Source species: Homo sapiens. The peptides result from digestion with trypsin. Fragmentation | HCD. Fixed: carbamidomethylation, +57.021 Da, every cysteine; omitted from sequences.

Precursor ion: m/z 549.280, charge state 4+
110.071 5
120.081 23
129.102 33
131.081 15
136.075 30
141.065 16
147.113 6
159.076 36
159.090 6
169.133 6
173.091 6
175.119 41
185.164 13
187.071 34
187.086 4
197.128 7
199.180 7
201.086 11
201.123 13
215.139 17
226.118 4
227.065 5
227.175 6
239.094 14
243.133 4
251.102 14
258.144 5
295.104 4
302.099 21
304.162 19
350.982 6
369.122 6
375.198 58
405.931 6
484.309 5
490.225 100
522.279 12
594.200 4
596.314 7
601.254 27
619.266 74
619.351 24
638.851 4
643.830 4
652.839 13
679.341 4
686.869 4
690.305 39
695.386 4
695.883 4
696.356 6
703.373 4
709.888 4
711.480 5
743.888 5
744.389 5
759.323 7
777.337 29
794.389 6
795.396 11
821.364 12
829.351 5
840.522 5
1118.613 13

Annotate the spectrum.
ion	m/z
imm. Y	136.08
a2+	159.08
AE-CO internal	173.09
y1+	175.12
b2+	187.07
LL-CO internal	199.18
AE internal	201.09
IS internal	201.12
LE-CO internal	215.14
LL internal	227.18
LE internal	243.13
EK internal	258.14
b3+	302.10
y2+	304.16
y3+	375.20
KLLE internal	484.31
y4+	490.23
b5+	594.20
y5-H2O+	601.25
y5+	619.27
b11-H2O++	643.83
b11++	652.84
y6+	690.31
b13-H2O++	743.89
b13-NH3++	744.39
y7-H2O+	759.32
y7+	777.34
b7+	821.36

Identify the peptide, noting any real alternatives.
#1 GEDYEKVKLLEISAEDAER, very likely

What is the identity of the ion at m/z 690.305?
The peak at m/z 690.305 belongs to y6+, i.e. the last 6 residues (AEDAER), charge 1+.

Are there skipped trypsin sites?
Yes; the enzyme missed 2, after K6 and K8.

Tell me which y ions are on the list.
y1, y2, y3, y4, y5, y6 and y7.

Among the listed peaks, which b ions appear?
b2, b3, b5, b7 and b11.